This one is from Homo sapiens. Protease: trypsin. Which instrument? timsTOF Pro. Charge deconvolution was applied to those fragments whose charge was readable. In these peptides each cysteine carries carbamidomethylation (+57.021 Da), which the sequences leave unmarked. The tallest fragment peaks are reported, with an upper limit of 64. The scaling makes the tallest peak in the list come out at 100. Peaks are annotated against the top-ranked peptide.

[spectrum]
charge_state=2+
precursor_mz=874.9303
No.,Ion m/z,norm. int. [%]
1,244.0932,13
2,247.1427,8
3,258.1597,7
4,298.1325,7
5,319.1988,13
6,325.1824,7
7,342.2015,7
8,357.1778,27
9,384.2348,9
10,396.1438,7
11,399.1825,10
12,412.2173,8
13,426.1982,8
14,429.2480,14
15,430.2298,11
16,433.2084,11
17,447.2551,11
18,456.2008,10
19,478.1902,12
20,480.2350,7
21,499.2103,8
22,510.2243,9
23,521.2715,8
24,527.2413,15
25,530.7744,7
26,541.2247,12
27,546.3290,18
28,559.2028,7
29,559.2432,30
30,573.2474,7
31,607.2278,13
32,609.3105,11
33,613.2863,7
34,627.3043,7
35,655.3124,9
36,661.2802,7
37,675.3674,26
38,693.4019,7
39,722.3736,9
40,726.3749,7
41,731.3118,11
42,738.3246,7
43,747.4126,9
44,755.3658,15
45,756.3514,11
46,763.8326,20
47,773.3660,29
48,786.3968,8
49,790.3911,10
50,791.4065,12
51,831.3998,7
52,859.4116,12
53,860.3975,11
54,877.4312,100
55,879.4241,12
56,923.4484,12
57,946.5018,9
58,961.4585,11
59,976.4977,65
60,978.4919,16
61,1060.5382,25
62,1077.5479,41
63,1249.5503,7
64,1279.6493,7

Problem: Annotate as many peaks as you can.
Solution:
  319.1988 y3 +TAK
  447.2551 y4 +Q
  546.3290 y5 +V
  675.3674 y6 +E
  790.3911 y7 +N[Deamidated]
  877.4312 y8 +S
  976.4977 y9 +V
  1077.5479 y10 +T
  357.1778 b3 +DIQ
  559.2432 b5 +DS
  773.3660 b7 +LT
  429.2480 y4-18
  430.2298 y4-17
  859.4116 y8-18
  860.3975 y8-17
  480.2350 y9-17^2
  541.2247 b5-18
  755.3658 b7-18
  756.3514 b7-17
  244.0932 internal-QD

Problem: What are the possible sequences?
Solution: DIQDSLTVSN[Deamidated]EVQTAK [0.98]

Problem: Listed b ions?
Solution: b3, b5 and b7.

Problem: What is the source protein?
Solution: F-actin-capping protein subunit alpha-2 (CAPZA2, P47755), residues 211 to 226.